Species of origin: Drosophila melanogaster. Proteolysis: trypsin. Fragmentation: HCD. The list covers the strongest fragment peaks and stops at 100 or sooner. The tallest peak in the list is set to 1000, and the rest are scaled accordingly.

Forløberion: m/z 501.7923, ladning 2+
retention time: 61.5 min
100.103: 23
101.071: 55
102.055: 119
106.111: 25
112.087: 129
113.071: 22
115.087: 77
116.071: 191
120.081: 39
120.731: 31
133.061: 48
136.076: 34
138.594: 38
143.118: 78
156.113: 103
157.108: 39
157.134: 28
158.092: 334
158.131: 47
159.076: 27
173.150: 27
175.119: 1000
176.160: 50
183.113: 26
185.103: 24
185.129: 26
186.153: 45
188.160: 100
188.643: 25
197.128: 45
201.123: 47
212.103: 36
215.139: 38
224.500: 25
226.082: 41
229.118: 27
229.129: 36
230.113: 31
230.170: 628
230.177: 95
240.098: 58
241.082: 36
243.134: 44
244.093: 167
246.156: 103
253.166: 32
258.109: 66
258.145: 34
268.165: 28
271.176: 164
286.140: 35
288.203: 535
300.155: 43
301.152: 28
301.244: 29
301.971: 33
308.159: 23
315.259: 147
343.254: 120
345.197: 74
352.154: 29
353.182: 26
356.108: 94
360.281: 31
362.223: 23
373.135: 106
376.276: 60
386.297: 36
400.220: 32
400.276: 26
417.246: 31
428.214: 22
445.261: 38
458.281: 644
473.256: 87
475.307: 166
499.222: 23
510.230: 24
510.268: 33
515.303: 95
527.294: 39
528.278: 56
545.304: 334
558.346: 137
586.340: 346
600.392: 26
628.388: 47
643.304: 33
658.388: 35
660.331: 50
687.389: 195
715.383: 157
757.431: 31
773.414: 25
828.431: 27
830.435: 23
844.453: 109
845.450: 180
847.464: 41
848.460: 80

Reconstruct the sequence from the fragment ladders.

Since the precursor at m/z 501.7923 has charge 2+, its neutral mass is 1001.570 Da.

The y-ion series, read from the C-terminus, with a start of 19.018 (water plus a proton):
y1 175.119: +156.101 = R
y2 246.156: +71.037 = A
y 545.304: +299.148 = a mass that would fit L/I + W
Between the last y ion and the whole peptide (MH+): 457.27 = a mass that would fit D + L/I, or E + V, or M + P, after taking off the terminal +229.16

b series, read from the N-terminus, beginning at a proton (1.007):
b2 458.281: +457.274 = a mass that would fit D + L/I, or E + V, or M + P, after taking off the terminal +229.16
b3 515.303: +57.022 = G
b4 628.388: +113.085 = L/I
b5 757.431: +129.043 = E
Subtract the last b ion from the whole peptide (MH+, less water): 227.14 = a mass that would fit A + R, or L/I + N, or Q + V

Combined: [457.274]GLEAR. These steps give only the mass of each gap. Mass does not tell L from I, so L stands for either.

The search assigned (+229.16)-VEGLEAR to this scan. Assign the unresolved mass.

The gap of 457.274 is (+229.16)-VE, calculated 457.274.
Its calculated mass is 1001.571 Da, and the precursor gives 1001.570.

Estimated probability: 90%
Assigned peaks:
y1	175.119
y2	246.156
y5	545.304
b2	458.281
b3	515.303
b4	628.388
b5	757.431
y1-H2O	157.108
y1-NH3	158.092
y2-NH3	229.129
y5-H2O	527.294
y5-NH3	528.278
a1	301.244
a4	600.392
internal EGL	300.155
E immonium	102.055
R-NH3 immonium	112.087
intact tag	230.170